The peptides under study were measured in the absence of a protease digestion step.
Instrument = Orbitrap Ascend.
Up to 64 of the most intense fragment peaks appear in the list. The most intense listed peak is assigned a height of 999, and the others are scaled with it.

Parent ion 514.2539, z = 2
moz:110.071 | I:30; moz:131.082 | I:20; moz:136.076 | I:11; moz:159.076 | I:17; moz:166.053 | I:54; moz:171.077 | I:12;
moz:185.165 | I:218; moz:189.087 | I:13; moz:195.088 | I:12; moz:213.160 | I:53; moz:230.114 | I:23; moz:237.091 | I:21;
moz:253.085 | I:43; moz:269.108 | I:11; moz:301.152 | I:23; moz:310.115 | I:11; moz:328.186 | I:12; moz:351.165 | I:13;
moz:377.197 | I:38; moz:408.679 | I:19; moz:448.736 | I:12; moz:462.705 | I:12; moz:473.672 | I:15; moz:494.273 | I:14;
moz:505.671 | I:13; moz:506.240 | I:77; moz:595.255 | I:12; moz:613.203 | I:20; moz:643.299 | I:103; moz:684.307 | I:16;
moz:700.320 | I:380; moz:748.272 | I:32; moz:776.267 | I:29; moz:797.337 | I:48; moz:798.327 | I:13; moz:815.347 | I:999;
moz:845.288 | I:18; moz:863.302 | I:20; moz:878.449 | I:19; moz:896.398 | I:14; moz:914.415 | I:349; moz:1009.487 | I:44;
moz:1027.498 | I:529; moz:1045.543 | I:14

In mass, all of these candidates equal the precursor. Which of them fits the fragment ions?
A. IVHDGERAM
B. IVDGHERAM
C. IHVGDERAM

Answer: B (IVDGHERAM). Totals of matched b and y ions: 6 for A, 9 for B and 4 for C.

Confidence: 0.99
Marked peaks:
| m/z | ion |
|---|---|
| 110.071 | imm(H) |
| 185.165 | a2 |
| 195.088 | internal-GH |
| 213.160 | b2 |
| 310.115 | internal-DGH |
| 328.186 | b3 |
| 377.197 | y3 |
| 506.240 | y4 |
| 643.299 | y5 |
| 700.320 | y6 |
| 797.337 | y7-H2O |
| 798.327 | y7-NH3 |
| 815.347 | y7 |
| 878.449 | b8 |
| 896.398 | y8-H2O |
| 914.415 | y8 |
| 1027.498 | prec |